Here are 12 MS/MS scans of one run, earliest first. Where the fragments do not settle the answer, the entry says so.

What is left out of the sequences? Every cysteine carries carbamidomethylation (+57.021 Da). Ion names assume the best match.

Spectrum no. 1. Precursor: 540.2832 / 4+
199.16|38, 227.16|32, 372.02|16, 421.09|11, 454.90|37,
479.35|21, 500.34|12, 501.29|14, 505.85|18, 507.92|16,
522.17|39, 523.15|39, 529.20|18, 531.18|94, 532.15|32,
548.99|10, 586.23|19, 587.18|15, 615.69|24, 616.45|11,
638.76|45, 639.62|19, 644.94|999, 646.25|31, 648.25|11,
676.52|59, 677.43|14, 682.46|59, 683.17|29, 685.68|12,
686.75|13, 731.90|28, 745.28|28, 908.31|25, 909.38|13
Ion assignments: no ion series assigned
Leading candidate: unidentified

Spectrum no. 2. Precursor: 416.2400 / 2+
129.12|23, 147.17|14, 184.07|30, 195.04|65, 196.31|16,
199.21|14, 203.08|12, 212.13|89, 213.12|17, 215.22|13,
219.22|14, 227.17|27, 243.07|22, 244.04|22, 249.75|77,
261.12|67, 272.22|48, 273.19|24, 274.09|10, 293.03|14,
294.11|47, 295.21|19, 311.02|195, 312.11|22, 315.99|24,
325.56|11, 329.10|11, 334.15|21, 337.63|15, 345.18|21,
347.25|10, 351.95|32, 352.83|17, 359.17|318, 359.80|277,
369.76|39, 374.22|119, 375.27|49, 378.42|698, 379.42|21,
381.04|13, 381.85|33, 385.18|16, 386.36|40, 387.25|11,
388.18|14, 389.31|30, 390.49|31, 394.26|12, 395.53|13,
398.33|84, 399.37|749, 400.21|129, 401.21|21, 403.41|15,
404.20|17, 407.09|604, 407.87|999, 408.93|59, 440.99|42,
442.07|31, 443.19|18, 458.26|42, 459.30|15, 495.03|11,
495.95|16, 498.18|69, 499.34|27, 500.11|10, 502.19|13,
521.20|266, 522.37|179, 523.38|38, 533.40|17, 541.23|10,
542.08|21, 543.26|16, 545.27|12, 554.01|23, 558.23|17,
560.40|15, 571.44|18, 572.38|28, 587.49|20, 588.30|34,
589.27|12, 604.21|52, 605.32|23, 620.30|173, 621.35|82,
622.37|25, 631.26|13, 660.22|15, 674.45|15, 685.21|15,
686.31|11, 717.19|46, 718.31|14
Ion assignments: 261.12 is y2; 374.22 is y3; 521.20 is y4; 620.30 is y5; 359.17 is y6(2+); 212.13 is b2; 311.02 is b3; 458.26 is b4; 129.12 is y1-H2O; 243.07 is y2-H2O; 244.04 is y2-NH3; 195.04 is b2-NH3; 294.11 is b3-NH3; 184.07 is a2; 407.09 is p-H2O(2+); 459.30 is b4 isotope; 621.35 is y5 isotope
Leading candidate: NPVFINK
How sure: 95%
Modifications: none
Formula: C39H62N10O10
Backbone bonds with an ion: 5 of 6
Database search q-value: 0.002

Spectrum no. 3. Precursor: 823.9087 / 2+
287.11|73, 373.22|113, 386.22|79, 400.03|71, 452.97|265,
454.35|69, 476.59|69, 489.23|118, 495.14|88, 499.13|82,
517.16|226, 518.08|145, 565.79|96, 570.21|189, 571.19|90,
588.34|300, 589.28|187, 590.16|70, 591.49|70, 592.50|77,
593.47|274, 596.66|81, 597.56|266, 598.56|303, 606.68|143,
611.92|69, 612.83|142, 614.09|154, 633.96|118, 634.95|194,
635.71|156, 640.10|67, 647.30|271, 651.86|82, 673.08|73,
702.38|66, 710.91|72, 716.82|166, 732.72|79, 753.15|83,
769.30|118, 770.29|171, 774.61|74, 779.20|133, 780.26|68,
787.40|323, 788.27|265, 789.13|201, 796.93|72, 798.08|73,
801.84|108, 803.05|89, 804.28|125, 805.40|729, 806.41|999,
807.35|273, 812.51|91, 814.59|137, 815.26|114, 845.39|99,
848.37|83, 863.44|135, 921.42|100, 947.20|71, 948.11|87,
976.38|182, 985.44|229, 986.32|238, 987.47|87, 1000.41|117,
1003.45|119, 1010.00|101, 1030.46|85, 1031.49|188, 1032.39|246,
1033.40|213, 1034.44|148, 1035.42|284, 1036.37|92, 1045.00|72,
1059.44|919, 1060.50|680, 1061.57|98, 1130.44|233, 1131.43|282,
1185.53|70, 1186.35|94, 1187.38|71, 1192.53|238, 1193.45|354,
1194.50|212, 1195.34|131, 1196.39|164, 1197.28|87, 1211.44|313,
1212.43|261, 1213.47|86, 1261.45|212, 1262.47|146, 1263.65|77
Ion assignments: 647.30 is y6; 863.44 is y8; 1059.44 is y10; 1130.44 is y11; 565.79 is y11(2+); 1261.45 is y12; 287.11 is b3; 386.22 is b4; 517.16 is b5; 588.34 is b6; 1000.41 is b10; 499.13 is b5-H2O; 570.21 is b6-H2O; 489.23 is a5; 1060.50 is y10 isotope; 1262.47 is y12 isotope
Leading candidate: SQAVMAPVSEPTSTNK
How sure: 90%
Modifications: none
Formula: C68H115N19O26S
Backbone bonds with an ion: 6 of 15
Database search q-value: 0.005

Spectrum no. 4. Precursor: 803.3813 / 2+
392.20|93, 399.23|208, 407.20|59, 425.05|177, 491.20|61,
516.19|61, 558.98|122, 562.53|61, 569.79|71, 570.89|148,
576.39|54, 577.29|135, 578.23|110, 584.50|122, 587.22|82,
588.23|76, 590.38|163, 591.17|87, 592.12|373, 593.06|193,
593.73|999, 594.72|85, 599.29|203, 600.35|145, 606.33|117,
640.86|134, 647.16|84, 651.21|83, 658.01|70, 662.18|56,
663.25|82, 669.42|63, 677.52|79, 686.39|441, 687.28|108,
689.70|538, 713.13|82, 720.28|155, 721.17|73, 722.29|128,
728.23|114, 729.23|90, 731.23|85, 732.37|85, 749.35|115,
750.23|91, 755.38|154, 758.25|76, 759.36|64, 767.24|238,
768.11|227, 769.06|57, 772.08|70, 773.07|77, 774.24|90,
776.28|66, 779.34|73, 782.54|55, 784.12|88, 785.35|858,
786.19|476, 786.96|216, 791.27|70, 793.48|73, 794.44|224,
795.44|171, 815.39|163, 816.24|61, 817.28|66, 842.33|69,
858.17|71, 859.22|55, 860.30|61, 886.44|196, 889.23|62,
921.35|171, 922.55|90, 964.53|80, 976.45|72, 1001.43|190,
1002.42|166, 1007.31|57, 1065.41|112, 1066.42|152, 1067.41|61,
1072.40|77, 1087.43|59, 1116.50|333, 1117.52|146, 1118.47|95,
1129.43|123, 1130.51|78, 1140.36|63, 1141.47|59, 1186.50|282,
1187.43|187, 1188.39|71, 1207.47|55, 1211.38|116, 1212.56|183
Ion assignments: no ion series assigned
Leading candidate: unassigned

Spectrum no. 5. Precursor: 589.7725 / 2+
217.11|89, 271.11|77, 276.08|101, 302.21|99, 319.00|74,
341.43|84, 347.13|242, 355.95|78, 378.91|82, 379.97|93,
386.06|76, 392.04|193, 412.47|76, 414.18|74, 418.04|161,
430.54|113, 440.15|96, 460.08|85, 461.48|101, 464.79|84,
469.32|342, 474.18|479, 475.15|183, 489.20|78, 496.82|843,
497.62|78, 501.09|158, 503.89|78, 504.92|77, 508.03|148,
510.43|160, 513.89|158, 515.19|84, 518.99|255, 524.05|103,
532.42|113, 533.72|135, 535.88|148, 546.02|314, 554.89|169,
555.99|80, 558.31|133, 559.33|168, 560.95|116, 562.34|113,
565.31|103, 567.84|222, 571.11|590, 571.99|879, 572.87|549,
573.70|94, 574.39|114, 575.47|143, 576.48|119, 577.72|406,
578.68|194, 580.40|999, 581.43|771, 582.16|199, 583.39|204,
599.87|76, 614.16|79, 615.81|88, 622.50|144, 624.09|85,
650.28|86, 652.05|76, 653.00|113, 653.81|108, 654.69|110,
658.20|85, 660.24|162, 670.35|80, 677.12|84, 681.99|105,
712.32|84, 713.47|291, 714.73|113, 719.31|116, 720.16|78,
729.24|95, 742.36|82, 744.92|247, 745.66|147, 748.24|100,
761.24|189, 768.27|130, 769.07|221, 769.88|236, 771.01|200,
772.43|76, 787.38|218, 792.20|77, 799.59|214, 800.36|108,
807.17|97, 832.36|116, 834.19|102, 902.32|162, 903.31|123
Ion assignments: 276.08 is y2; 460.08 is y4; 660.24 is y6; 761.24 is y7; 832.36 is y8; 496.82 is y9(2+); 347.13 is b3; 418.04 is b4; 518.99 is b5; 501.09 is b5-H2O; 571.99 is b6-H2O; 319.00 is a3; 580.40 is p-H2O(2+)
Leading candidate: DACATAEALEK
How sure: 75%

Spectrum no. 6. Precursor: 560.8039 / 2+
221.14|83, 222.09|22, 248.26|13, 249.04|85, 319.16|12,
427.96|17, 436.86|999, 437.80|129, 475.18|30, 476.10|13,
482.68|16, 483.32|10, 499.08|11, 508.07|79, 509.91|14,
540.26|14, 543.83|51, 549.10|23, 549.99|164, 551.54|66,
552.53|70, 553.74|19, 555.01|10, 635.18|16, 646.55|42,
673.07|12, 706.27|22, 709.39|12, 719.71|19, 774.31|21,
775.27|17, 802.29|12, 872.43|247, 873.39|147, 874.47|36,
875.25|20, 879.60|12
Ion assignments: 872.43 is y8; 436.86 is y8(2+); 249.04 is b2; 221.14 is a2; 774.31 is a7
Leading candidate: TFPSQLQATK
How sure: 80%

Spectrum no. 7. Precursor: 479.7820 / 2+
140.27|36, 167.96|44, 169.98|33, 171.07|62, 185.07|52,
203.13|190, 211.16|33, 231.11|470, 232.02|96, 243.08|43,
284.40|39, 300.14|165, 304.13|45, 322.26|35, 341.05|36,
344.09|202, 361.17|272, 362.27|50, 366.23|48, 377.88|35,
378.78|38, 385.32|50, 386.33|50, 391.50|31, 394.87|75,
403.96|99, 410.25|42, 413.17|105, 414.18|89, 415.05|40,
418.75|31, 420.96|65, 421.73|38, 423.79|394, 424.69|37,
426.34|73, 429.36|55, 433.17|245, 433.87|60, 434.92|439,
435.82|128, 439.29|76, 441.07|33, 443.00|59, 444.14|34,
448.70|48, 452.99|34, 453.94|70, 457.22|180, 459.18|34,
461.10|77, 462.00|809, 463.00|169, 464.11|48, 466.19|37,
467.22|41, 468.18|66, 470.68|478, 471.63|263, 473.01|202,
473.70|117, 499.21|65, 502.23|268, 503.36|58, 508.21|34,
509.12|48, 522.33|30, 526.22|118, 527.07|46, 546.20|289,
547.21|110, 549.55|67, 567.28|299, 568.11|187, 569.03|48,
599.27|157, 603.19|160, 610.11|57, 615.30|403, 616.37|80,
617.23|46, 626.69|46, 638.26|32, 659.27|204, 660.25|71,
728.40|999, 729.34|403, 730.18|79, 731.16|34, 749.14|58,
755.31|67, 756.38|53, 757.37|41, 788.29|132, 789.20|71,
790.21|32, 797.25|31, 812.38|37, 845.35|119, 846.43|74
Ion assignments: 502.23 is y4; 615.30 is y5; 728.40 is y6; 231.11 is b2; 344.09 is b3; 457.22 is b4; 812.38 is b7; 439.29 is b4-H2O; 203.13 is a2; 470.68 is p-H2O(2+); 503.36 is y4 isotope; 616.37 is y5 isotope; 729.34 is y6 isotope
Leading candidate: TELLNQLK
How sure: 45%

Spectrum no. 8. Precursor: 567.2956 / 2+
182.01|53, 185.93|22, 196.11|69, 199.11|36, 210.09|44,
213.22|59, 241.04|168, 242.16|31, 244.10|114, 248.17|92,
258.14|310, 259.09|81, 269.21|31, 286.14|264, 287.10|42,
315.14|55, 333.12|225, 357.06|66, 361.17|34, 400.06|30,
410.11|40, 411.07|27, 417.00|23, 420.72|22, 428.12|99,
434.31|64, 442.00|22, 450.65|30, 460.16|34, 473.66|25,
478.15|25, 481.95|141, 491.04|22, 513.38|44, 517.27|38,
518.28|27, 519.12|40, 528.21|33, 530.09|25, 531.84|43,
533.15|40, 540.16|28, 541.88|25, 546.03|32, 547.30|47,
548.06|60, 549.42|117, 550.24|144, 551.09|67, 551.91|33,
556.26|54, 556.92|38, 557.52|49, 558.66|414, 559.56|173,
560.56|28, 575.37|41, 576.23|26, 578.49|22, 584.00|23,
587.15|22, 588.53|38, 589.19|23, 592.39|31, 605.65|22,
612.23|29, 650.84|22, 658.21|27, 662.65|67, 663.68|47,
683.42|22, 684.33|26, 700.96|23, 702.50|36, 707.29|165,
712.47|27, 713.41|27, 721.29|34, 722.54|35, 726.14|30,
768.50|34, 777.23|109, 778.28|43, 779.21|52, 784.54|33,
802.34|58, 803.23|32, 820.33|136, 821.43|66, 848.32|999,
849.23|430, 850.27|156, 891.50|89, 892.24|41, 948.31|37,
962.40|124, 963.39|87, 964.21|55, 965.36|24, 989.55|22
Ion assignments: 248.17 is y2; 361.17 is y3; 575.37 is y5; 777.23 is y7; 848.32 is y8; 286.14 is b2; 258.14 is a2; 558.66 is p-H2O(2+); 778.28 is y7 isotope; 849.23 is y8 isotope
Leading candidate: WVADSDVITK
How sure: 70%

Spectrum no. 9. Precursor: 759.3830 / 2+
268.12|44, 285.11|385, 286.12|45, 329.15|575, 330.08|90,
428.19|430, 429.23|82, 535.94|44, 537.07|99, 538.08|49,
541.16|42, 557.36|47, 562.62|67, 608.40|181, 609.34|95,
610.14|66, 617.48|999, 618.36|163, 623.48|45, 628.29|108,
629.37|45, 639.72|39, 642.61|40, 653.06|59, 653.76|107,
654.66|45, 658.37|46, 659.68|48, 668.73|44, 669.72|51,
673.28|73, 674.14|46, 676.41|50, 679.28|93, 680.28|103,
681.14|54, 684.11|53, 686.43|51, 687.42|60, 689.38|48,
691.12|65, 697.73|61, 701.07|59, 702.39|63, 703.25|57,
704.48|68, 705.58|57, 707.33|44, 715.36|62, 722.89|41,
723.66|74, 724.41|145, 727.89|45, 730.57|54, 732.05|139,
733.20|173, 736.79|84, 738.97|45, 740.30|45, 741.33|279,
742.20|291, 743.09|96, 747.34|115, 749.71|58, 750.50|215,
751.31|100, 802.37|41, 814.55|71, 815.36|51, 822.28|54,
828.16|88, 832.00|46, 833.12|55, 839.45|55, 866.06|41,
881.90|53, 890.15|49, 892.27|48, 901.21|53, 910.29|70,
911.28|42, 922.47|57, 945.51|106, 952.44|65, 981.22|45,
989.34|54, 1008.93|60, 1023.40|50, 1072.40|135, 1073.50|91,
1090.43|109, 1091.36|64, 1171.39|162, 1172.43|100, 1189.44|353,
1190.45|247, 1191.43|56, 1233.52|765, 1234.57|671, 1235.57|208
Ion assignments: 329.15 is y3; 428.19 is y4; 628.29 is y6; 680.28 is y12(2+); 1090.43 is b10; 1189.44 is b11; 1072.40 is b10-H2O; 750.50 is p-H2O(2+); 429.23 is y4 isotope; 629.37 is y6 isotope; 1073.50 is b10-H2O isotope; 1091.36 is b10 isotope; 1190.45 is b11 isotope
Leading candidate: SAEVSTEWSIVPGR
How sure: 80%

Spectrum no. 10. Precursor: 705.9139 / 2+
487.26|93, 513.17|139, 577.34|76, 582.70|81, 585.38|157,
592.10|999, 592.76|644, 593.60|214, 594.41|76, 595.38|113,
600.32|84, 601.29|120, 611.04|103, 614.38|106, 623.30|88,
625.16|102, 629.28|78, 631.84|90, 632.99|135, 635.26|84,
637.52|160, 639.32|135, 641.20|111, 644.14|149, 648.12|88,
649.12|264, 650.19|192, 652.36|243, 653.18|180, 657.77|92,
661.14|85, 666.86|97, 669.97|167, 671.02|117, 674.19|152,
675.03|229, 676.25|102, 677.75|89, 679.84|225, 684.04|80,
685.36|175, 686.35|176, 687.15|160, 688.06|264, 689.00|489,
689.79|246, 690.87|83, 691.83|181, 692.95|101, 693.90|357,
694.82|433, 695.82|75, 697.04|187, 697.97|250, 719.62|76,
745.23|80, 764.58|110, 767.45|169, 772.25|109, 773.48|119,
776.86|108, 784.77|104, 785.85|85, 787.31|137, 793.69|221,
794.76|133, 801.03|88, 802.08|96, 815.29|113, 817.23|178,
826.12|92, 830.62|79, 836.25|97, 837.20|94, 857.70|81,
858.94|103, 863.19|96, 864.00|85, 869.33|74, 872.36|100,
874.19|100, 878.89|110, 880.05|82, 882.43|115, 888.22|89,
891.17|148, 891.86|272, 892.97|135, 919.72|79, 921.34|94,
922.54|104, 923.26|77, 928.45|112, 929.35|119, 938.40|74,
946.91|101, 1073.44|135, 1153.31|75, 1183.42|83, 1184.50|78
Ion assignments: no ion series assigned
Leading candidate: not identified

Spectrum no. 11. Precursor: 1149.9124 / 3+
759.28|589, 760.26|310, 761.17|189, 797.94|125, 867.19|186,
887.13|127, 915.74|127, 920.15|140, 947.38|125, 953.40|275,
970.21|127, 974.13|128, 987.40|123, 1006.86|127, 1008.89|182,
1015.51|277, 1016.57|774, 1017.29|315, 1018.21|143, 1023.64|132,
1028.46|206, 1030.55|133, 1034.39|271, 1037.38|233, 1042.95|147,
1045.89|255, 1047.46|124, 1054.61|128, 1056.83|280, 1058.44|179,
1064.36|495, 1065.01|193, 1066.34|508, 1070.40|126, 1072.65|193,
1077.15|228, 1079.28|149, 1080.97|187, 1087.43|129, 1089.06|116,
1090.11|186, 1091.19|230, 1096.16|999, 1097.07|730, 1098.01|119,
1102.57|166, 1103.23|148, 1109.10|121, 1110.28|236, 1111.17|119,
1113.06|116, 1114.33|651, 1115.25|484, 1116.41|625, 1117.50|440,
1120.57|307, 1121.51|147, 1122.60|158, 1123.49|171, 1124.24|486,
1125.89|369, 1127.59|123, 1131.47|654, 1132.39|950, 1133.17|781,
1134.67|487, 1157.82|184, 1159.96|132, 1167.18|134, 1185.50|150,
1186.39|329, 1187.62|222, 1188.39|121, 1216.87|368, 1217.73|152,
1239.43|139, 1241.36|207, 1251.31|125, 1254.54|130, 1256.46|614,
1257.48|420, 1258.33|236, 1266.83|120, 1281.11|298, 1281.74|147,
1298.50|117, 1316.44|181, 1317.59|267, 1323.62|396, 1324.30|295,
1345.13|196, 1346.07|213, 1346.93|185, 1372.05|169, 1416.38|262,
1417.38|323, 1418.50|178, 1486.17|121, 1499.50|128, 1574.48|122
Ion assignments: no ion series assigned
Leading candidate: unidentified

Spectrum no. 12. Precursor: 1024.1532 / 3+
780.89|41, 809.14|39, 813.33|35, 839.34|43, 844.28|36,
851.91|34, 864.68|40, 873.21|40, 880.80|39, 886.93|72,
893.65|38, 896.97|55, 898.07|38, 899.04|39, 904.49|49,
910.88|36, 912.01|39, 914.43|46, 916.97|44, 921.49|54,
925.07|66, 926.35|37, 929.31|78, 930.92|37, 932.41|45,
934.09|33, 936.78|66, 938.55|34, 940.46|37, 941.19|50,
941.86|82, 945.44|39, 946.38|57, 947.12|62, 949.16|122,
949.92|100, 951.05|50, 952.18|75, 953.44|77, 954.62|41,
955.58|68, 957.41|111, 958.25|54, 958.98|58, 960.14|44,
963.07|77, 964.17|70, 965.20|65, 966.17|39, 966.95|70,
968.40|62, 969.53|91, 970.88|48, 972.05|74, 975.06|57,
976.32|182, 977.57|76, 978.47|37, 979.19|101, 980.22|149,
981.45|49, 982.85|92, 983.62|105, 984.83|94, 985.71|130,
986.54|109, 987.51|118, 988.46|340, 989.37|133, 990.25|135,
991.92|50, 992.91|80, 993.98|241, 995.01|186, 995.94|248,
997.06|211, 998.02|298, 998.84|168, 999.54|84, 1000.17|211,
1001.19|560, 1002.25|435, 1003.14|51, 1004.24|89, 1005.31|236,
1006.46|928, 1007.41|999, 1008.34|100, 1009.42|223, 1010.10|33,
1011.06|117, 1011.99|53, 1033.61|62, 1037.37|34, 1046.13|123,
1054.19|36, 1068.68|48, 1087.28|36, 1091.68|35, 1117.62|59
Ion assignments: no ion series assigned
Leading candidate: no confident match

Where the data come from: The peptides come from proteins digested with trypsin. Precursors were fragmented using CID. Fragment tolerance: 0.5 m/z.